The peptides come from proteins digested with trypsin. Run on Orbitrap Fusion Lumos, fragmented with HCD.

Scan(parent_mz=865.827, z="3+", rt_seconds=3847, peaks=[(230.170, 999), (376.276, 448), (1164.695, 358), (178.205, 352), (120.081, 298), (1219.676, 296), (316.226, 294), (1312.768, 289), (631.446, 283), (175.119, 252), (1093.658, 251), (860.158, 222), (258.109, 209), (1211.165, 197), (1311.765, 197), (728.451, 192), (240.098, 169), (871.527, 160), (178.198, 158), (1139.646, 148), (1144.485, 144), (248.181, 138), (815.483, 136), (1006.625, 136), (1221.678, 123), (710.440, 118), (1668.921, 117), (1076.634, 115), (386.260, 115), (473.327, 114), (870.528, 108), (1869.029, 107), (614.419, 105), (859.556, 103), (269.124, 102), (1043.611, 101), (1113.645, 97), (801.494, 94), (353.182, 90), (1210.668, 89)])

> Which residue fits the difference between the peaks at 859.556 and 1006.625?
Taking the difference yields 147.069, in agreement with phenylalanine (F), residue mass 147.068.

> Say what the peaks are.
120.08 immonium F, 175.12 y1, 230.17 whole tag, 240.10 b2-H2O, 258.11 b2, 316.23 y3^2+, 353.18 b3-H2O, 614.42 y3-NH3, 631.45 y3, 710.44 b4-H2O, 728.45 b4, 815.48 b5, 859.56 y5, 860.16 precursor-NH3^3+, 1006.63 y6, 1076.63 y7-NH3, 1093.66 y7, 1164.70 y8, 1311.77 y9, 1312.77 y9 iso1

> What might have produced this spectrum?
EQIK(tmt)SLNNQFASFIDK(tmt)VR [secure, 99%]

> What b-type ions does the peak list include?
b2, b4 and b5.

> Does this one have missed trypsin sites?
Uncut after K4 and K16; total 2.

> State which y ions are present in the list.
y1, y3, y5, y6, y7, y8 and y9.

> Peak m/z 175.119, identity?
m/z 175.119 is assigned as y1, that is, the last residue (R), charge 1+.